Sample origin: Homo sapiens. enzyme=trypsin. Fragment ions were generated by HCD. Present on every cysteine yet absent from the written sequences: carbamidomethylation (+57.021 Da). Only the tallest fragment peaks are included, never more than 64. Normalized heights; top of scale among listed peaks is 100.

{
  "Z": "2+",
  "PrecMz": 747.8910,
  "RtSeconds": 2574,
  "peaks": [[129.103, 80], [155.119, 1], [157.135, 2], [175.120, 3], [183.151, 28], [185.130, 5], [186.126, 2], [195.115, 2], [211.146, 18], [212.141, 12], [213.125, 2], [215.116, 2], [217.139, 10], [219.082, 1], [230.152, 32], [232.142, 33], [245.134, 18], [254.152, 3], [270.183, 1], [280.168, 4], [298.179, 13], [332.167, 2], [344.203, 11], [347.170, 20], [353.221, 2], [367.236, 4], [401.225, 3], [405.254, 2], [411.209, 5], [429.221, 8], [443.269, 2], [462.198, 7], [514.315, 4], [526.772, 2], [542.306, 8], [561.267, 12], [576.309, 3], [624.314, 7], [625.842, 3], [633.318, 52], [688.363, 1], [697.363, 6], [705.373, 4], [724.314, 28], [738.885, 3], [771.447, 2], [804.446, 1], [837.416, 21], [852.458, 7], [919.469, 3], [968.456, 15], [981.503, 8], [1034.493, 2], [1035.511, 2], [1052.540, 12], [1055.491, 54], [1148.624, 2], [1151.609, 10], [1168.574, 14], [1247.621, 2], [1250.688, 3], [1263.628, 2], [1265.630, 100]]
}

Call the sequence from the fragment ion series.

The precursor at m/z 747.8910 with charge 2+ has a neutral mass of 1493.767 Da.

For the y series, read from the C-terminus and start from water plus a proton (19.018):
y1 175.120: +156.102 = R
y2 232.142: +57.022 = G
y3 347.170: +115.028 = a mass that would fit D
y4 462.198: +115.028 = D
y5 561.267: +99.069 = V
y7 837.416: +276.149 = tentatively L/I + Y, order unknown
y8 968.456: +131.040 = M
y9 1055.491: +87.035 = S
y10 1168.574: +113.083 = L/I
y11 1265.630: +97.056 = P
How far from the last y ion to MH+? 229.14 = tentatively K + T, order unknown

Reading the b ions from the N-terminus, with a proton (1.007) as the start:
b2 230.152: +229.145 = tentatively K + T, order unknown
b(n) 771.447: +541.295 = a stretch of undetermined residues
b(n) 1263.628: +492.181 = a stretch of undetermined residues
Gap between the last b ion and the whole peptide (MH+, less water): 213.14 = tentatively G + R, order unknown

b 771.447 plus y 837.416 differs from the neutral mass plus two protons by 113.08 = L/I
b 771.447 plus y 561.267 differs from the neutral mass plus two protons by 163.07 = Y

These singly charged ions give only part of the sequence: <229.145>PLSMLYVD<115.028>GR. L is written for L/I.

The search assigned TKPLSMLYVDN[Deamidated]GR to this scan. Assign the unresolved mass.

229.145 Da is TK, whose residues add up to 229.143.
115.028 Da is N[Deamidated], whose residues add up to 115.027.
Calculated mass 1493.755 Da; observed 1493.767 Da.

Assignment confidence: very high
Fragment ions: [(175.12, "y1"), (183.15, "int. PL-CO"), (211.15, "int. PL"), (212.14, "b2-H2O"), (213.13, "b2-NH3"), (215.12, "y2-NH3"), (217.14, "int. ML-CO"), (219.08, "int. SM"), (230.15, "b2"), (232.14, "y2"), (245.13, "int. ML"), (280.17, "int. PLS-H2O"), (298.18, "int. PLS"), (332.17, "int. LSM"), (347.17, "y3"), (429.22, "int. PLSM"), (462.20, "y4"), (542.31, "int. PLSML"), (561.27, "y5"), (624.31, "y11-H2O²⁺"), (633.32, "y11²⁺"), (688.36, "y12-H2O²⁺"), (697.36, "y12²⁺"), (705.37, "int. PLSMLY"), (738.89, "precursor-H2O²⁺"), (771.45, "b7"), (837.42, "y7"), (968.46, "y8"), (1055.49, "y9"), (1168.57, "y10"), (1247.62, "y11-H2O"), (1263.63, "b11"), (1265.63, "y11")]